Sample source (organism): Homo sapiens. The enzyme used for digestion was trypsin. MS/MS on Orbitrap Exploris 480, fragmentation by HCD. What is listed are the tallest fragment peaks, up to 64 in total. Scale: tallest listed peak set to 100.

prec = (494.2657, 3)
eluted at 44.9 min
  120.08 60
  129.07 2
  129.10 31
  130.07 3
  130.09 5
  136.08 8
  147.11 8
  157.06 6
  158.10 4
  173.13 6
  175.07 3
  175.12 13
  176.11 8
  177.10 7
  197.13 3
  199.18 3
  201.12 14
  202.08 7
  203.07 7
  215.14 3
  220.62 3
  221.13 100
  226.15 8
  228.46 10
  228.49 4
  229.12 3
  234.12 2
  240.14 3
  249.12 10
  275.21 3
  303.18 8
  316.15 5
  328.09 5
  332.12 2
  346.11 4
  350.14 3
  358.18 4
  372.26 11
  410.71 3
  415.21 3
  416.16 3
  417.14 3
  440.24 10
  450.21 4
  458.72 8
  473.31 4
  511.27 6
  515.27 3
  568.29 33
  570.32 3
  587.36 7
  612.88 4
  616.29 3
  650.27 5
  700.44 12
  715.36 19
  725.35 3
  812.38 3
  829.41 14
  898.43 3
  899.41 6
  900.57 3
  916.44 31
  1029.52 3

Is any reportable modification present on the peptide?
Yes, the following: oxidation on M3.

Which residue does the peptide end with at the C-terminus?
Lysine [K].

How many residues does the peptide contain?
13 amino acid residues.

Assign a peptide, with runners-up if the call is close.
QSM[+15.9949]AFSILNTPKK
Estimated confidence: secure
Alternative assignments: none close

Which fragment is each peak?
120.08 Imm-F | 129.10 y1-H2O | 700.44 y6 | 372.26 y3 | 147.11 y1 | 587.36 y5 | 130.09 y1-NH3 | 650.27 b6-H2O | 346.11 b3-NH3 | 473.31 y4 | 570.32 y5-NH3 | 417.14 b4-NH3 | 275.21 y2 | 416.16 b4-H2O
Apparently also in the isolation window: TFSDISNFGAHQR, charge 3, m/z 493.90; its peaks: 175.12 y1 | 249.12 b2 | 303.18 y2 | 440.24 y3 | 511.27 y4 | 568.29 y5 | 715.36 y6 | 829.41 y7 | 916.44 y8 | 1029.52 y9